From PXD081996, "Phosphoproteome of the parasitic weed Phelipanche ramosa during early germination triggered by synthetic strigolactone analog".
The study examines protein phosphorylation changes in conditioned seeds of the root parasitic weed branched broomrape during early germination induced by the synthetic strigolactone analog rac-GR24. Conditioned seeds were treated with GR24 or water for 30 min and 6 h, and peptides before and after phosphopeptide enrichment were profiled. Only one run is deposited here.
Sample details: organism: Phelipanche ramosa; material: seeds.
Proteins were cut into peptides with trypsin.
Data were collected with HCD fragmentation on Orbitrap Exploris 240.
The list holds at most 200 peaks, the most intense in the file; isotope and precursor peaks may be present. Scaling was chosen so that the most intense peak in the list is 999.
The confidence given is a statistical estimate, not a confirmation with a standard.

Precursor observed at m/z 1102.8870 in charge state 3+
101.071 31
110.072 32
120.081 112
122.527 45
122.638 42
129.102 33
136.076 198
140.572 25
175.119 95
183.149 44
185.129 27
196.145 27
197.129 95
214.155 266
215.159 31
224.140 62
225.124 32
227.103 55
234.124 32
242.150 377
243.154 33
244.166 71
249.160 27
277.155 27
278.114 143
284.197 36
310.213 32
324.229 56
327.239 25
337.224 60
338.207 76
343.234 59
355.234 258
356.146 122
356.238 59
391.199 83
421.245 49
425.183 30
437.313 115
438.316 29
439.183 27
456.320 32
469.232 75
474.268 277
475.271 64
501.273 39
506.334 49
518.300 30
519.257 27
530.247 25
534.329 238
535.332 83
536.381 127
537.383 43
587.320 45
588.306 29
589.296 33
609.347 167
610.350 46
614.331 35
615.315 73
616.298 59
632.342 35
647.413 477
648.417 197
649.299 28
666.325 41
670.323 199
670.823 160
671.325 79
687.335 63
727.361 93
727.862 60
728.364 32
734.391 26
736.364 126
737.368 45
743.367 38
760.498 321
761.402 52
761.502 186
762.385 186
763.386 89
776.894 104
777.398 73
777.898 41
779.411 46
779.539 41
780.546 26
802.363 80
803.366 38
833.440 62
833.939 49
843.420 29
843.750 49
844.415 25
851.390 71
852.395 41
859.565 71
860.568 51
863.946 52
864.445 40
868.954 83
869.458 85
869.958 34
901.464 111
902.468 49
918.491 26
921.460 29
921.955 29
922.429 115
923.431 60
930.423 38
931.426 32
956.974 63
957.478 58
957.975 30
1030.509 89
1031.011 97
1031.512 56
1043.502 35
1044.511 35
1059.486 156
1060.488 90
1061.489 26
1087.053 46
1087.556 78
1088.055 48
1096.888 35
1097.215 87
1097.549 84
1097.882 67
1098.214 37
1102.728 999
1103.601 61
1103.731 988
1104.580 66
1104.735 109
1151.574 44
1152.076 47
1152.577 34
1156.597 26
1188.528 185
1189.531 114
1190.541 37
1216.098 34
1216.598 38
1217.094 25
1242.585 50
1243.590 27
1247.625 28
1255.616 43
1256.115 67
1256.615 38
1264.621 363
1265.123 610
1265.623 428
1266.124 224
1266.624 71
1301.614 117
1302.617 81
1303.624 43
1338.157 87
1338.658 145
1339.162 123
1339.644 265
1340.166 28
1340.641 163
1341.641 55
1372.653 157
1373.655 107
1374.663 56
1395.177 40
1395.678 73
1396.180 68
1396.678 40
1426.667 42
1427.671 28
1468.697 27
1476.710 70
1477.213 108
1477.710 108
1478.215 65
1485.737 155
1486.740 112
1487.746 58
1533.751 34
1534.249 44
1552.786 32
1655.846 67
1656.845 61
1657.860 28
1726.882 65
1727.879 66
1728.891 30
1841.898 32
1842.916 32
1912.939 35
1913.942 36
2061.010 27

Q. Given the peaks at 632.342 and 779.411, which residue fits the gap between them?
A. The peaks are 147.069 apart, matching phenylalanine (F) with residue mass 147.068.

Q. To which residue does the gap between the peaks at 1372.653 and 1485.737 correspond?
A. The gap is 113.084, which matches leucine or isoleucine (L/I), residue mass 113.084.

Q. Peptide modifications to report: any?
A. None to report.

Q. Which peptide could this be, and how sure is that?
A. QLIYNFPEELFADAGILAIEHADFDGIER (confidence 0.99)

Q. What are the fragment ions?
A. a1 101.071 | immonium H 110.072 | immonium F 120.081 | immonium Y 136.076 | y1 175.119 | internal LA 185.129 | a2 214.155 | a2 13C 215.159 | b2-H2O 224.140 | b2-NH3 225.124 | internal PE 227.103 | b2 242.150 | b2 13C 243.154 | internal IY-CO 249.160 | internal IY 277.155 | internal YN 278.114 | internal GIL 284.197 | a3 327.239 | b3-H2O 337.224 | b3-NH3 338.207 | b3 355.234 | internal PEE 356.146 | b3 13C 356.238 | internal IYN 391.199 | internal YNF 425.183 | internal PEEL 469.232 | y4 474.268 | y4 13C 475.271 | b4-NH3 501.273 | b4 518.300 | y9^2 530.247 | y5 589.296 | b5-H2O 614.331 | b5-NH3 615.315 | internal PEELF 616.298 | b5 632.342 | internal PEELFA 687.335 | y6 736.364 | y6 13C 737.368 | y13^2 743.367 | b6-H2O 761.402 | b6-NH3 762.385 | b6-NH3 13C 763.386 | b6 779.411 | y7 851.390 | y7 13C 852.395 | y16^2 863.946 | y16^2 13C 864.445 | y17^2 921.460 | y17^2 13C 921.955 | y8 922.429 | y8 13C 923.431 | y18^2 956.974 | y18^2 13C 957.478 | y18^2 13C2 957.975 | y19^2 1030.509 | y19^2 13C 1031.011 | y19^2 13C2 1031.512 | y9 1059.486 | y9 13C 1060.488 | y9 13C2 1061.489 | y20^2 1087.053 | y20^2 13C 1087.556 | y20^2 13C2 1088.055 | prec-H2O^3 1096.888 | prec-NH3^3 1097.215 | prec-NH3^3 13C 1097.549 | prec-NH3^3 13C2 1097.882 | prec-NH3^3 13C3 1098.214 | y21^2 1151.574 | y21^2 13C 1152.076 | y21^2 13C2 1152.577 | y10 1188.528 | y10 13C 1189.531 | y10 13C2 1190.541 | y22^2 1216.098 | y22^2 13C 1216.598 | y22^2 13C2 1217.094 | b10 1247.625 | y23-H2O^2 1255.616 | y23-H2O^2 13C 1256.115 | y23-H2O^2 13C2 1256.615 | y23^2 1264.621 | y23^2 13C 1265.123 | y23^2 13C2 1265.623 | y23^2 13C3 1266.124 | y11 1301.614 | y11 13C 1302.617 | y11 13C2 1303.624 | y24^2 1338.157 | y24^2 13C 1338.658 | y24^2 13C2 1339.162 | y12 1372.653 | y12 13C 1373.655 | y12 13C2 1374.663 | y25^2 1395.177 | y25^2 13C 1395.678 | y25^2 13C2 1396.180 | y25^2 13C3 1396.678 | y26^2 1476.710 | y26^2 13C 1477.213 | y26^2 13C2 1477.710 | y26^2 13C3 1478.215 | y13 1485.737 | y13 13C 1486.740 | y13 13C2 1487.746 | y15 1655.846 | y15 13C 1656.845 | y15 13C2 1657.860 | y16 1726.882 | y16 13C 1727.879 | y16 13C2 1728.891 | y17 1841.898 | y17 13C 1842.916 | y18 1912.939 | y18 13C 1913.942

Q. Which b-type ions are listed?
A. b2, b3, b4, b5, b6 and b10.